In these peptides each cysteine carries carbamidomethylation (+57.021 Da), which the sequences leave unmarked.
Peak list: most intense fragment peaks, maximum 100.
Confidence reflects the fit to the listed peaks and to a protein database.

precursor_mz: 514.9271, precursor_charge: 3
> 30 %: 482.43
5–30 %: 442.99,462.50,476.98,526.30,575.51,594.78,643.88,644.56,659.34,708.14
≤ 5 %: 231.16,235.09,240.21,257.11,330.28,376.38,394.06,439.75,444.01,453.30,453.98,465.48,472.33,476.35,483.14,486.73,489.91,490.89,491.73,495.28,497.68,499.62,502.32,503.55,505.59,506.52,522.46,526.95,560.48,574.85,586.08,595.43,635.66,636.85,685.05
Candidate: KKHPS(ph)PEHPLHR (confidence 99%)
Mods: phosphorylation on S5
Matched intensity: 64%
Bond coverage: 5 of 11
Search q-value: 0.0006
Observed mass: 1541.759 Da
Order not shown by the fragments: P4-E7, P9-H11
Fragment ions:
522.46	y(4)
659.34	y(5)
575.51	y(9)^2
643.88	y(10)^2
257.11	b(2)
685.05	b(11)^2
526.30	y(9)-98^2
594.78	y(10)-98^2
462.50	b(8)-98^2
482.43	precursor-98^3

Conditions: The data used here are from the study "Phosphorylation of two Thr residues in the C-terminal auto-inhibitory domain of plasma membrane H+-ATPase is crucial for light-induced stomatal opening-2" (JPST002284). The biological source of the sample is Arabidopsis thaliana. Phosphoproteome analysis of Arabidopsis guard cell protoplasts from wild type and phot1-5 phot2-1 mutant, kept under red light with or without a blue light pulse. The aim is to find which H+-ATPase sites are phosphorylated in response to blue light in a phototropin-dependent way. The sample: material: guard cell protoplasts; extract: phosphopeptide enrichment (HAMMOC titania). Proteolysis: trypsin. Measured on LTQ Orbitrap. Fragment tolerance: 0.5 m/z.